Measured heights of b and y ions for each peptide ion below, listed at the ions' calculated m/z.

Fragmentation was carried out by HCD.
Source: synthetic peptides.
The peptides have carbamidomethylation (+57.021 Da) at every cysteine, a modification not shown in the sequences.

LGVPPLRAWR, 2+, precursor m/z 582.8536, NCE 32
<peaks>
* 171.11 <10> b2
* 175.12 <29> y1
* 270.18 <7> b3
* 361.20 <2> y2
* 367.23 <3> b4
* 399.74 <3> y6(2+)
* 432.24 <3> y3
* 448.27 <100> y7(2+)
* 497.80 <7> y8(2+)
* 526.31 <8> y9(2+)
* 798.47 <9> y6
* 895.53 <24> y7
* 990.59 <11> b9
</peaks>

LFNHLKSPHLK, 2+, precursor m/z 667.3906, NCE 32
<peaks>
* 147.11 <77> y1
* 260.20 <50> y2
* 261.16 <27> b2
* 397.26 <27> y3
* 480.29 <68> y8(2+)
* 494.31 <64> y4
* 512.26 <55> b4
* 537.31 <64> y9(2+)
* 537.80 <100> b9(2+)
* 581.34 <64> y5
* 594.34 <95> b10(2+)
* 610.85 <41> y10(2+)
* 625.35 <77> b5
* 709.44 <100> y6
* 753.44 <14> b6
* 822.52 <55> y7
* 840.47 <14> b7
* 959.58 <50> y8
* 1073.62 <27> y9
* 1074.58 <36> b9
</peaks>

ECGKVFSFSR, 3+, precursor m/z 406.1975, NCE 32
<peaks>
* 175.12 <21> y1
* 205.11 <2> y3(2+)
* 262.15 <35> y2
* 290.08 <2> b2
* 409.22 <45> y3
* 435.75 <2> y7(2+)
* 464.26 <4> y8(2+)
* 496.25 <100> y4
* 544.27 <4> y9(2+)
* 574.27 <2> b5
* 643.32 <52> y5
* 742.39 <32> y6
</peaks>

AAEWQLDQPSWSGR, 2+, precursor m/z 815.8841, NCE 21
<peaks>
* 143.08 <6> b2
* 175.12 <2> y1
* 232.14 <10> y2
* 272.12 <13> b3
* 319.17 <25> y3
* 458.20 <16> b4
* 505.25 <7> y4
* 586.26 <22> b5
* 587.29 <6> y10(2+)
* 592.28 <4> y5
* 680.33 <34> y11(2+)
* 689.34 <100> y6
* 699.35 <25> b6
* 744.85 <10> y12(2+)
* 780.37 <2> y13(2+)
* 814.37 <16> b7
* 817.40 <27> y7
* 932.42 <45> y8
* 942.43 <33> b8
* 1045.51 <39> y9
* 1126.52 <2> b10
* 1173.56 <23> y10
* 1312.60 <5> b11
* 1359.64 <5> y11
* 1399.63 <2> b12
</peaks>

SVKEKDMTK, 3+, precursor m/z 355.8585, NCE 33
<peaks>
* 147.11 <100> y1
* 187.11 <16> b2
* 248.16 <53> y2
* 379.20 <36> y3
* 440.23 <37> y7(2+)
* 494.23 <48> y4
* 622.32 <29> y5
* 751.37 <67> y6
</peaks>

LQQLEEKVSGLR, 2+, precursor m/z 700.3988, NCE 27
<peaks>
* 242.15 <67> b2
* 345.22 <10> y3
* 370.21 <43> b3
* 432.26 <31> y4
* 483.29 <13> b4
* 515.80 <3> y9(2+)
* 531.32 <29> y5
* 579.83 <79> y10(2+)
* 612.34 <5> b5
* 643.86 <38> y11(2+)
* 659.42 <26> y6
* 741.38 <10> b6
* 788.46 <40> y7
* 917.51 <70> y8
* 968.54 <13> b8
* 1030.59 <63> y9
* 1158.65 <100> y10
* 1225.68 <4> b11
</peaks>

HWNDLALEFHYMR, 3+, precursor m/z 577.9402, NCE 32
<peaks>
* 175.12 <26> y1
* 277.11 <6> b4(2+)
* 303.64 <56> y4(2+)
* 306.16 <20> y2
* 324.15 <46> b2
* 333.65 <7> b5(2+)
* 369.17 <10> b6(2+)
* 377.18 <39> y5(2+)
* 425.71 <3> b7(2+)
* 438.19 <8> b3
* 441.70 <10> y6(2+)
* 469.22 <79> y3
* 490.24 <2> b8(2+)
* 498.24 <23> y7(2+)
* 533.76 <11> y8(2+)
* 553.22 <65> b4
* 590.30 <11> y9(2+)
* 606.28 <89> y4
* 632.30 <8> b10(2+)
* 647.82 <6> y10(2+)
* 666.30 <42> b5
* 704.84 <14> y11(2+)
* 713.83 <2> b11(2+)
* 737.34 <100> b6
* 753.35 <86> y5
* 797.88 <14> y12(2+)
* 850.42 <24> b7
* 882.39 <80> y6
* 979.46 <24> b8
* 995.48 <43> y7
* 1066.51 <33> y8
* 1126.53 <10> b9
* 1179.60 <8> y9
* 1294.62 <5> y10
* 1408.67 <3> y11
</peaks>

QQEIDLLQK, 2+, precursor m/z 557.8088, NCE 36
<peaks>
* 147.11 <52> y1
* 257.12 <14> b2
* 275.17 <70> y2
* 386.17 <7> b3
* 388.26 <60> y3
* 501.34 <56> y4
* 614.28 <5> b5
* 616.37 <100> y5
* 729.45 <41> y6
* 858.49 <42> y7
* 986.55 <1> y8
</peaks>

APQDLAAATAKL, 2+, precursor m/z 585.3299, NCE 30
<peaks>
* 169.10 <18> b2
* 260.20 <19> y2
* 297.16 <6> b3
* 331.23 <8> y3
* 412.18 <16> b4
* 432.28 <10> y4
* 501.28 <5> y10(2+)
* 503.32 <10> y5
* 519.78 <3> b11(2+)
* 525.27 <16> b5
* 549.81 <100> y11(2+)
* 574.36 <16> y6
* 596.30 <13> b6
* 645.39 <25> y7
* 667.34 <8> b7
* 738.38 <5> b8
* 758.48 <11> y8
* 839.43 <5> b9
* 873.50 <26> y9
* 910.46 <3> b10
* 1001.56 <23> y10
* 1038.56 <1> b11
* 1098.62 <2> y11
</peaks>

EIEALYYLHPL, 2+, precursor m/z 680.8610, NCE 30
<peaks>
* 229.15 <46> y2
* 243.13 <48> b2
* 366.21 <58> y3
* 372.18 <29> b3
* 443.21 <33> b4
* 479.30 <18> y4
* 556.30 <11> b5
* 642.36 <58> y5
* 805.42 <100> y6
* 918.51 <41> y7
* 989.55 <39> y8
* 1118.59 <48> y9
</peaks>